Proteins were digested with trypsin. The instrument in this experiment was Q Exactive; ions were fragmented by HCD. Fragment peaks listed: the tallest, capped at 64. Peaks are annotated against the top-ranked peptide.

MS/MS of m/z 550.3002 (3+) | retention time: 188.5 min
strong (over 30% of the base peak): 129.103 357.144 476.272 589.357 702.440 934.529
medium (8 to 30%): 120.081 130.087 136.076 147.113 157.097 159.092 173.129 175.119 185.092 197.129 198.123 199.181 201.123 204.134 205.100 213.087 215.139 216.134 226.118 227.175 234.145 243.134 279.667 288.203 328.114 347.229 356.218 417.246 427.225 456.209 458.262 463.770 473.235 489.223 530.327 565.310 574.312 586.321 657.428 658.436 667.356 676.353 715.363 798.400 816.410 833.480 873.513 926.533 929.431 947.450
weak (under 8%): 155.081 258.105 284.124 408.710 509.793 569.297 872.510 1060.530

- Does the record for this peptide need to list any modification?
  The answer is no.

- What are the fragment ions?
  147.11: y1 | 234.15: y2 | 347.23: y3 | 476.27: y4 | 589.36: y5 | 702.44: y6 | 833.48: y7 | 417.25: y7^2+ | 934.53: y8 | 216.13: b2 | 473.24: b4 | 586.32: b5 | 715.36: b6 | 816.41: b7 | 408.71: b7^2+ | 947.45: b8 | 1060.53: b9 | 129.10: y1-18 | 130.09: y1-17 | 458.26: y4-18 | 198.12: b2-18 | 456.21: b4-17 | 569.30: b5-17 | 798.40: b7-18 | 173.13: internal-LS-28 | 199.18: internal-LL-28 | 201.12: internal-LS | 215.14: internal-IE-28 | 227.18: internal-LL | 243.13: internal-IE | 356.22: internal-LLE

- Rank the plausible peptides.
  SKEQIETMLLELSK
Assignment confidence: firm